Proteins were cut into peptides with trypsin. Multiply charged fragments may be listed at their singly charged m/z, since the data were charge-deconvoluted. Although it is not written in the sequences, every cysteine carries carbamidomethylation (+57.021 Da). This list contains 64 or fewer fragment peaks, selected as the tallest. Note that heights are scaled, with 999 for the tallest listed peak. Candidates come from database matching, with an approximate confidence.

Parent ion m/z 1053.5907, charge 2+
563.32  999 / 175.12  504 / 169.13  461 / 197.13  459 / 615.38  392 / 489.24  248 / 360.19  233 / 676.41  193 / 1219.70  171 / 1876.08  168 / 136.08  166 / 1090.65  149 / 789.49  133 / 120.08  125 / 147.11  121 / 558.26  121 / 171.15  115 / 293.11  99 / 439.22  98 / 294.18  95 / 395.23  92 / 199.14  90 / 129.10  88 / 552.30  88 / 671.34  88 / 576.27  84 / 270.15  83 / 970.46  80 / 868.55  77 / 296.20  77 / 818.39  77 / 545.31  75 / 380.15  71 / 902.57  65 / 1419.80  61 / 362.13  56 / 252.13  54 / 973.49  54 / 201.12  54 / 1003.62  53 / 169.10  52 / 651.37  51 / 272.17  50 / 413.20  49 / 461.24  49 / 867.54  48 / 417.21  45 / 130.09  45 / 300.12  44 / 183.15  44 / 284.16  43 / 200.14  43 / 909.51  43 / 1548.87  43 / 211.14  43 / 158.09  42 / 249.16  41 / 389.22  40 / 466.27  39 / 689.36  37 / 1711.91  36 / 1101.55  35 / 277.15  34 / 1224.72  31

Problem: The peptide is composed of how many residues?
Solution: Its length is 19 residues.

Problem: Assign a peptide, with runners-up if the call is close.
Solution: VVPVYESIESTILLPATFK
Match probability: 99%

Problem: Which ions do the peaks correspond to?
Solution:
120.08: Imm-F
129.10: y1-H2O
130.09: y1-NH3
136.08: Imm-Y
147.11: y1
171.15: a2
199.14: b2
252.13: int PAT-H2O
270.15: int PAT
277.15: y2-NH3
294.18: y2
296.20: b3
360.19: int PVY
362.13: int YES-H2O
380.15: int YES
395.23: y3
417.21: int PATF
466.27: y4
489.24: int PVYE
545.31: y5-H2O
563.32: y5
576.27: int PVYES
676.41: y6
689.36: int PVYESI
789.49: y7
902.57: y8
1003.62: y9
1090.65: y10
1219.70: y11
1419.80: y13
1548.87: y14

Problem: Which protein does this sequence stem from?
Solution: Transducin beta-like protein 3 (LOC118264413, A0A9R0CXL9, Spodoptera frugiperda), residues 230 to 248; number of other genes with the same peptide: 1.